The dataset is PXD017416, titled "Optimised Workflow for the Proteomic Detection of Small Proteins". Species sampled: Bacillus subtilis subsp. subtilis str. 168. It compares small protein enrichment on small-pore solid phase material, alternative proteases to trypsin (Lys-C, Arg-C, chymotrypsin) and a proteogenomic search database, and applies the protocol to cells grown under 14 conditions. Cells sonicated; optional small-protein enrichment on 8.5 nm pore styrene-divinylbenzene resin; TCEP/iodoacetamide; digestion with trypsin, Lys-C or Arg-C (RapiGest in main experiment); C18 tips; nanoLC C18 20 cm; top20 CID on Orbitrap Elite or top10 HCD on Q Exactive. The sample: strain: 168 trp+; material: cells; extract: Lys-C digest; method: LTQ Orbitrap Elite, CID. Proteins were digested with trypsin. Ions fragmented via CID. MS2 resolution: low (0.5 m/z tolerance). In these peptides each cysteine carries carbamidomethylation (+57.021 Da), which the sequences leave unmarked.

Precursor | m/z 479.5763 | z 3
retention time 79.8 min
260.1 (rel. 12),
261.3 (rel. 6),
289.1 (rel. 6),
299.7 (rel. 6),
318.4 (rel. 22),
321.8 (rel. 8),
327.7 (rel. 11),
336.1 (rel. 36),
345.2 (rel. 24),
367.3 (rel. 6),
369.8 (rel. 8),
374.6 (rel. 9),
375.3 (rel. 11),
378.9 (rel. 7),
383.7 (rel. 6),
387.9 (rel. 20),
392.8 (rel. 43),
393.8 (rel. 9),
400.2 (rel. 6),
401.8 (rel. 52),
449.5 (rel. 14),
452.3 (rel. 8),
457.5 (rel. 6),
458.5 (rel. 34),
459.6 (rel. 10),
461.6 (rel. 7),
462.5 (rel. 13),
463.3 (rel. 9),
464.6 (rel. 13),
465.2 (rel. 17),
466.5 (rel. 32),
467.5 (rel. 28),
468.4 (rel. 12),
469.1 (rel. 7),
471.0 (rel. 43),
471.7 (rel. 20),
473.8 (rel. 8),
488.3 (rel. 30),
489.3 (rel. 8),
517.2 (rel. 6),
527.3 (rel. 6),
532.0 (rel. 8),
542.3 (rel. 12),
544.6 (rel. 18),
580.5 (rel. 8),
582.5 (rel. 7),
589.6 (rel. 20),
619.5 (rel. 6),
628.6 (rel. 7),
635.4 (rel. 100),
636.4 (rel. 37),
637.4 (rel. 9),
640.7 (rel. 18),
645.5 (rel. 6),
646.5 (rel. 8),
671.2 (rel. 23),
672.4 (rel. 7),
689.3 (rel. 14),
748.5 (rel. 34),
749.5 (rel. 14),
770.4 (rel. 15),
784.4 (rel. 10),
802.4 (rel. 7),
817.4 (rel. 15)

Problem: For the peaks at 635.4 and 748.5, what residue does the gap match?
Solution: The two peaks differ by 113.1; this matches leucine or isoleucine (L/I), residue mass 113.1.

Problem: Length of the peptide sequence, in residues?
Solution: Number of residues: 11.

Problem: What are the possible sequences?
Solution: ERNCELFLDLK
Posterior probability: 98%

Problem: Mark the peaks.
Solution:
y2	260.1
y3	375.3
y4	488.3
y5	635.4
y5²⁺	318.4
y6	748.5
y6²⁺	374.6
b3	400.2
b5	689.3
b5²⁺	345.2
b6	802.4
b6²⁺	401.8
b8²⁺	532.0
b9²⁺	589.6
b5-H2O²⁺	336.1
b6-H2O	784.4
b6-H2O²⁺	392.8
y4 M+1	489.3
y5 M+1	636.4
y6 M+1	749.5

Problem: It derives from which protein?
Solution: Orotidine 5'-phosphate decarboxylase (pyrF, P25971), residues 52 to 62.

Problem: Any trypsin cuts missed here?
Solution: 1, namely after R2.

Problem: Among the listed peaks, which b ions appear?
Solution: b3, b5, b6, b8 and b9.

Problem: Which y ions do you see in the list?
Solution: y2, y3, y4, y5 and y6.